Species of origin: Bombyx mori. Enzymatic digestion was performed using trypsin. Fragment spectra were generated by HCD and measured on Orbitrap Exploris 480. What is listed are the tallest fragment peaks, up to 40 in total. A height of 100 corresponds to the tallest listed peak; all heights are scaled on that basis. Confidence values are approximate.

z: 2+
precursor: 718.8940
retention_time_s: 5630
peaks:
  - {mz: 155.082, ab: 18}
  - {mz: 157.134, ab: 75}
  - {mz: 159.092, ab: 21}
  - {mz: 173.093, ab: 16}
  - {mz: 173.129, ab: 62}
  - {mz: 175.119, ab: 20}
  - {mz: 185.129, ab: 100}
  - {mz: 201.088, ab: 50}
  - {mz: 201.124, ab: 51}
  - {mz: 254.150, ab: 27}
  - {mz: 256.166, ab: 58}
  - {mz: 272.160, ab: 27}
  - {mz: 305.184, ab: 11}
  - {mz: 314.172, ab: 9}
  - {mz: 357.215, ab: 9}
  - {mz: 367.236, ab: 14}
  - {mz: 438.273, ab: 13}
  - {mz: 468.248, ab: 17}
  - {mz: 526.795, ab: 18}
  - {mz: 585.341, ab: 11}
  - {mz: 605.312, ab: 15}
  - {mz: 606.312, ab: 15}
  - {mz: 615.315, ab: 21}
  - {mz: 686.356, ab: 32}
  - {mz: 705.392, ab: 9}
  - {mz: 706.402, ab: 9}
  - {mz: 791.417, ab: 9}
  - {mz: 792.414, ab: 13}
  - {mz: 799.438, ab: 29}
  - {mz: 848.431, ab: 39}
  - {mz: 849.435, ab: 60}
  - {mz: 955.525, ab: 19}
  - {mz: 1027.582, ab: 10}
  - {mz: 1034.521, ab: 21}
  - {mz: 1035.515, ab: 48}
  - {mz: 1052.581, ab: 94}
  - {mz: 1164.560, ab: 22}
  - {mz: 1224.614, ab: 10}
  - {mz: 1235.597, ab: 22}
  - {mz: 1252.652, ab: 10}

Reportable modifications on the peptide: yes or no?
Negative.

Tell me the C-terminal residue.
The residue is lysine (K).

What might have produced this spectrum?
#1 ALAEPGVIAFYSAK | confident, 99%

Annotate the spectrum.
m/z 155.08: internal-PG
m/z 157.13: a2
m/z 173.09: internal-AE-CO
m/z 185.13: b2
m/z 201.09: internal-AE
m/z 201.12: y2-NH3
m/z 254.15: internal-PGV
m/z 256.17: b3
m/z 305.18: y3
m/z 314.17: internal-LAE
m/z 367.24: internal-PGVI
m/z 438.27: internal-PGVIA
m/z 468.25: y4
m/z 526.80: y10^2
m/z 585.34: internal-PGVIAF
m/z 615.32: y5
m/z 686.36: y6
m/z 799.44: y7
m/z 955.53: y9
m/z 1052.58: y10
m/z 1252.65: y12